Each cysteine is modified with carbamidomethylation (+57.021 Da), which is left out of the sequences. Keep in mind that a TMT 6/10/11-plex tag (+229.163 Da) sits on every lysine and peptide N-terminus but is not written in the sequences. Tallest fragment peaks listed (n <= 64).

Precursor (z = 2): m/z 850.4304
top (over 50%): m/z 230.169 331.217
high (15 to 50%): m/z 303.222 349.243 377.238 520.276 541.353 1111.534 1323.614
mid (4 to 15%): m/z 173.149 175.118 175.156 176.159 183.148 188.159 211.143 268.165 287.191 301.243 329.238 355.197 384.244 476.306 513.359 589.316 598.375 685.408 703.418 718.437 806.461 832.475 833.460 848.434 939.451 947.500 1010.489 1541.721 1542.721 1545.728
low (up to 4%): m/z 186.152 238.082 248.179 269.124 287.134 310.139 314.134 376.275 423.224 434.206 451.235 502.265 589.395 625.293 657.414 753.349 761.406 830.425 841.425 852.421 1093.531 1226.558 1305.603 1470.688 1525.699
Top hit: FPDTASVQSSFER
Posterior probability: 0.99
Competing matches: none close
Molecular formula: C72[13C]4H115N18[15N]O25 | Calculated mass: 1698.8416 Da | Error: +2.7 ppm | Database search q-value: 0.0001 | From protein: SAFB-like transcription modulator (Sltm, Q8CH25) | Residues: 777-789 | Order not shown by the fragments: F11-E12
Peaks accounted for: 175.12 (y1), 230.17 (cleaved tag), 287.13 (y2-NH3), 314.13 (internal-PDT), 349.24 (a1), 377.24 (b1), 434.21 (y3-NH3), 451.24 (y3), 589.32 (b3), 625.29 (y5), 753.35 (y6), 761.41 (b5), 830.43 (b6-H2O), 841.43 (precursor-H2O++), 848.43 (b6), 852.42 (y7), 939.45 (y8), 947.50 (b7), 1010.49 (y9), 1093.53 (y10-H2O), 1111.53 (y10), 1226.56 (y11), 1305.60 (y12-H2O), 1323.61 (y12)

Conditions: The study covers Homo sapiens and Mus musculus. The study identifies ubiquitination substrates of the E3 ligase TRIM2 with ubiquitin-specific proximity labelling and TMT proteomics in transfected HEK293-T cells, maps TMEM106B ubiquitination sites and interactors, and profiles the full proteome of wild type versus TRIM2/TRIM3 double knockout mouse stem cell-derived neurons. The sample: method: TMT isobaric labelling, high pH reversed-phase fractionation, nanoLC-MS/MS DDA; fraction: fraction 11. The digesting enzyme was trypsin. Frag. method: HCD.